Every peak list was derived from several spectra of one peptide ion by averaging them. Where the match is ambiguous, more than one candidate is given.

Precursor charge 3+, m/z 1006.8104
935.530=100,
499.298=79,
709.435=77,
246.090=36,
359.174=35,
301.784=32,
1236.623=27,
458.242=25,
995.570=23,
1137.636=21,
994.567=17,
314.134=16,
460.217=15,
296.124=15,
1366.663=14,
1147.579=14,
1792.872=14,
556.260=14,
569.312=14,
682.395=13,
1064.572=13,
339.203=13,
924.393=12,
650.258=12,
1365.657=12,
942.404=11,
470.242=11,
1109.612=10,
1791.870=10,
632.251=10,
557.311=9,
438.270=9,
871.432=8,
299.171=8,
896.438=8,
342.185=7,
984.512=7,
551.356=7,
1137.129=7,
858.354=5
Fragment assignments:
246.090  b2
296.124  internal-PES-H2O
299.171  internal-VAQ
314.134  internal-PES
339.203  internal-LPQ
359.174  b3
438.270  internal-LPQV
458.242  b4
499.298  y4
556.260  internal-PESLE
557.311  b5
709.435  y6
871.432  b8
896.438  y16 2+
935.530  y8
984.512  b9
1064.572  y9
1236.623  y11
1365.657  y12
1366.663  y12 M+1
1791.870  y16
1792.872  y16 M+1
Top hit: MNIVVAQDLY(ph)PESLEGDEPEPLPQVR
Confidence: 85%
Alternative assignments: MNIVVAQDLYPES(ph)LEGDEPEPLPQVR [15%]
Same sequence; the site is what is uncertain.
Modified residues: phosphorylation on Y10 | Elemental formula: C129H205N32O47PS | Backbone bonds with an ion: 13 of 25 | Taxon: Escherichia coli

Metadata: In terms of species, the sample is from Escherichia coli. Fragmentation = HCD.